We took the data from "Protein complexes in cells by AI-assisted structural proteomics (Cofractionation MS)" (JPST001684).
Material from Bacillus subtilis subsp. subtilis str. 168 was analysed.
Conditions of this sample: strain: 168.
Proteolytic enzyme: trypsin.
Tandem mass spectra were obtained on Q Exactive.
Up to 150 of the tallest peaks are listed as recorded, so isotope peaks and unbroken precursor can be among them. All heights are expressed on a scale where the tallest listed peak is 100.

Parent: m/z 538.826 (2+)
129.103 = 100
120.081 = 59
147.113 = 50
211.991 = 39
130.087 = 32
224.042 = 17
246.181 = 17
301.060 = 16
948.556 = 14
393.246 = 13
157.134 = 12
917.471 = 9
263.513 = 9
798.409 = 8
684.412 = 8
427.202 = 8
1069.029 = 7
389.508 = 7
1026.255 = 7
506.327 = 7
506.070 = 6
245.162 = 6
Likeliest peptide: KNSQILFVK - very strong
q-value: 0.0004
Protein's organism: Bacillus subtilis
Neutral mass: 1075.637 Da
Marked peaks:
120.081,immonium F
129.103,y1-H2O
130.087,y1-NH3
147.113,y1
245.162,y4-NH3++
246.181,y2
393.246,y3
506.327,y4
684.412,b6
948.556,y8